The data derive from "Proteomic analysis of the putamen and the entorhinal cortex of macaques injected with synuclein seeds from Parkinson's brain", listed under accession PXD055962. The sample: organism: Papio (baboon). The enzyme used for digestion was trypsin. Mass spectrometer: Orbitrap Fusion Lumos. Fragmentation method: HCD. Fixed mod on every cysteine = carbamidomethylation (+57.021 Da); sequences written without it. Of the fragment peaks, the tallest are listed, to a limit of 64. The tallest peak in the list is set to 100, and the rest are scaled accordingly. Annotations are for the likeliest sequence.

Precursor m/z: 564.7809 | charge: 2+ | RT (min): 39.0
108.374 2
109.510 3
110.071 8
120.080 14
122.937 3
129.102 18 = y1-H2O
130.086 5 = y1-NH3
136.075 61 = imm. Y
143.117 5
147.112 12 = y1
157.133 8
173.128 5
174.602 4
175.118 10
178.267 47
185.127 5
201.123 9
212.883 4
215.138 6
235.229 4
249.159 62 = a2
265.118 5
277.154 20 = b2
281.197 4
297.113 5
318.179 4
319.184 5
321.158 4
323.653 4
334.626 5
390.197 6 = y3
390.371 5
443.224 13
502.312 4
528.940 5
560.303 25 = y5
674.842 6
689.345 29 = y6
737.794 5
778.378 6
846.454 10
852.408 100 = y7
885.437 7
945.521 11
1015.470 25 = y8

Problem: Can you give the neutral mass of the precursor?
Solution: Mass (neutral) 1127.547 Da, computed as (m/z − 1.00728) × 2.

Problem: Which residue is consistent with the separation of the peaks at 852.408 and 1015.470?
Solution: The peaks are 163.062 apart, matching tyrosine (Y) with residue mass 163.063.

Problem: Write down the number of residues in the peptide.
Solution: 9 amino acid residues.

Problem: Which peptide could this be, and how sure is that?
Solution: LYYEGLQDK, probability 99%

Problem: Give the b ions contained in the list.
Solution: b2.